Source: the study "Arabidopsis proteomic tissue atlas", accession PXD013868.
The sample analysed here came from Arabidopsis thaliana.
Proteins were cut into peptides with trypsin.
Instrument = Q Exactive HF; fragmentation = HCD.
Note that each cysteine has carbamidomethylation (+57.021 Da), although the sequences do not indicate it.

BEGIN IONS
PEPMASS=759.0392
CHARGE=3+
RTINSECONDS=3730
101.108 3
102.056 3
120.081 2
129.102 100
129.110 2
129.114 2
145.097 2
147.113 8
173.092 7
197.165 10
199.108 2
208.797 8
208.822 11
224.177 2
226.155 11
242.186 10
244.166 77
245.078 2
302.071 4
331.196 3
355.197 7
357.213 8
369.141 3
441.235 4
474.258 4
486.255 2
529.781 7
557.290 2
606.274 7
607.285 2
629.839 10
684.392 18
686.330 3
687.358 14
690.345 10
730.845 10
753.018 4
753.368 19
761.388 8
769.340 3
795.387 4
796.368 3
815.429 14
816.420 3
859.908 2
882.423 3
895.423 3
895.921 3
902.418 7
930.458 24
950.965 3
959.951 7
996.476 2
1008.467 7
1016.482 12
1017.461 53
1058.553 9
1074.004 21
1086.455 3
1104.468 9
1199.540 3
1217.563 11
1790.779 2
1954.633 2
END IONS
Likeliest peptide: KIDEAETDDSLKDMPLTEPK
Certainty: very strong
Modified residues: none; Calculated mass: 2274.0937 Da; Error: +0.9 ppm; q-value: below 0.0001; Order not shown by the fragments: T7-D8, P15-L16, T17-E18
What each peak is:
129.102 y(1)-18
244.166 y(2)
1017.461 y(18)(2+)
930.458 y(8)
1074.004 y(19)(2+)
753.368 precursor-17(3+)
684.392 y(6)
687.358 y(12)(2+)
815.429 y(7)
1016.482 b(18)(2+)
226.155 y(2)-18
1217.563 b(11)
730.845 b(13)(2+)
242.186 b(2)
629.839 y(11)(2+)
1058.553 y(9)
1104.468 b(10)
357.213 b(3)
147.113 y(1)
355.197 y(3)-18
529.781 y(9)(2+)
902.418 b(8)
1008.467 y(18)-18(2+)
959.951 y(17)(2+)
795.387 y(14)(2+)
474.258 y(4)
441.235 internal PLTE
895.921 y(16)(2+)+i
1199.540 b(11)-18
101.108 a(1)
796.368 b(14)(2+)
895.423 y(16)(2+)
686.330 b(6)
102.056 immonium E
1086.455 b(10)-18
486.255 b(4)
557.290 b(5)
245.078 internal DE
224.177 b(2)-18
859.908 y(15)(2+)